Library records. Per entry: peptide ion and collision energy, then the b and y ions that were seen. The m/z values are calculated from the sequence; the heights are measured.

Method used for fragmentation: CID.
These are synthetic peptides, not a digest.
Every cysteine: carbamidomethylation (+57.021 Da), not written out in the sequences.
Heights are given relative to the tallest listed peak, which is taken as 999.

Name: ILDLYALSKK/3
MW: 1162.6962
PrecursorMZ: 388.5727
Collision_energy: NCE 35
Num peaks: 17
147.113 10 y1
227.175 130 b2
238.166 20 y4^2
273.684 30 y5^2
275.208 10 y2
342.202 20 b3
355.216 20 y6^2
362.240 50 y3
411.758 70 y7^2
455.286 20 b4
469.271 999 y8^2
475.324 50 y4
525.813 979 y9^2
546.361 30 y5
618.350 30 b5
689.387 20 b6
709.424 20 y6

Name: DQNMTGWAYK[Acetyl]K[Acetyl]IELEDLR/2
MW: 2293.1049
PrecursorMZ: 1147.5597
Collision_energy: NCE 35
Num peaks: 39
358.136 30 b3
403.230 160 y3
489.176 60 b4
532.273 280 y4
590.224 60 b5
645.357 400 y5
647.245 30 b6
695.882 10 y10^2
731.401 10 y11^2
774.399 999 y6
824.441 20 y12^2
825.385 20 b13^2
833.325 170 b7
852.951 20 y13^2
881.927 20 b14^2
887.483 869 y7
903.475 40 y14^2
904.362 250 b8
946.448 10 b15^2
968.995 100 y15^2
1003.962 20 b16^2
1026.017 170 y16^2
1057.589 759 y8
1060.504 30 b17^2
1067.425 190 b9
1090.046 100 y17^2
1227.694 559 y9
1237.531 270 b10
1390.758 879 y10
1407.636 280 b11
1461.795 799 y11
1520.720 380 b12
1647.874 130 y12
1649.763 270 b13
1704.896 280 y13
1762.847 180 b14
1805.943 190 y14
1891.890 90 b15
1936.984 30 y15

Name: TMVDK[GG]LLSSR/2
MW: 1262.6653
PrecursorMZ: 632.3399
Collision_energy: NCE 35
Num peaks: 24
233.095 100 b2
262.151 150 y2
288.179 60 y5^2
332.164 50 b3
345.168 20 b5^2
349.183 509 y3
409.248 70 y6^2
447.191 50 b4
458.252 160 b7^2
462.267 350 y4
466.762 100 y7^2
501.768 140 b8^2
516.296 490 y8^2
545.284 490 b9^2
575.351 999 y5
581.816 150 y9^2
689.329 90 b5
802.413 200 b6
817.489 170 y6
915.497 430 b7
932.516 270 y7
1002.529 200 b8
1031.584 200 y8
1089.561 40 b9

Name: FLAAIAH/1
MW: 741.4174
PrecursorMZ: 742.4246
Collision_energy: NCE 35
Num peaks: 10
227.114 285 y2
261.160 104 b2
332.197 221 b3
340.198 182 y3
403.234 726 b4
411.235 182 y4
482.272 700 y5
516.318 597 b5
587.355 999 b6
595.356 208 y6

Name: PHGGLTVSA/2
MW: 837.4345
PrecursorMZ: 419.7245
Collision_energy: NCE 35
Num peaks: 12
177.087 330 y2
235.119 10 b2
276.155 50 y3
331.685 80 b7^2
349.162 20 b4
375.201 999 b8^2
377.203 70 y4
462.246 90 b5
563.294 80 b6
604.330 20 y7
662.362 629 b7
749.394 70 b8

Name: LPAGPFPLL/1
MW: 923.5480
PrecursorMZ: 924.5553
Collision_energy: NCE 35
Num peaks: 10
342.239 569 y3
436.255 50 b5
489.307 90 y4
583.324 999 b6
586.360 210 y5
643.381 390 y6
680.377 200 b7
714.419 160 y7
793.461 989 b8
811.471 519 y8

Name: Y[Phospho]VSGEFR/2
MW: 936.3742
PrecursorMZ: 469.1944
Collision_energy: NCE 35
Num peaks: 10
175.119 20 y1
322.187 150 y2
343.105 330 b2
430.137 120 b3
451.230 40 y3
508.251 180 y4
595.283 999 y5
616.201 90 b5
694.352 10 y6
763.270 40 b6

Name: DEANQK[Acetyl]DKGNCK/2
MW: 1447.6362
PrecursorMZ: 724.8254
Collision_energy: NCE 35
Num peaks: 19
245.077 110 b2
307.143 120 y2
361.169 50 y6^2
421.186 50 y3
478.208 360 y4
510.251 200 y8^2
558.215 140 b5
567.272 460 y9^2
571.757 60 b10^2
602.791 999 y10^2
606.303 809 y5
651.773 110 b11^2
667.312 500 y11^2
843.348 290 b7
891.435 190 y7
1019.494 80 y8
1028.464 60 b9
1142.507 170 b10
1302.538 50 b11

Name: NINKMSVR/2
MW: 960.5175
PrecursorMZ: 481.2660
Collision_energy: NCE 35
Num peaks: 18
175.119 149 y1
228.134 191 b2
235.640 42 b4^2
246.634 21 y4^2
274.187 42 y2
342.177 85 b3
344.676 21 b6^2
361.219 255 y3
367.703 425 y6^2
394.210 42 b7^2
424.245 319 y7^2
470.272 234 b4
492.260 638 y4
601.313 85 b5
620.355 298 y5
688.345 64 b6
734.398 999 y6
787.413 85 b7

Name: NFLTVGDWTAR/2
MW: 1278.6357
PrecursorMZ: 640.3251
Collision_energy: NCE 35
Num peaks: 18
246.156 40 y2
262.119 160 b2
347.204 80 y3
375.203 370 b3
476.250 200 b4
509.769 70 y9^2
533.283 90 y4
575.319 110 b5
583.304 50 y10^2
648.310 120 y5
705.331 999 y6
747.367 40 b7
804.400 470 y7
905.448 829 y8
933.446 40 b8
1018.532 490 y9
1034.494 50 b9
1105.531 20 b10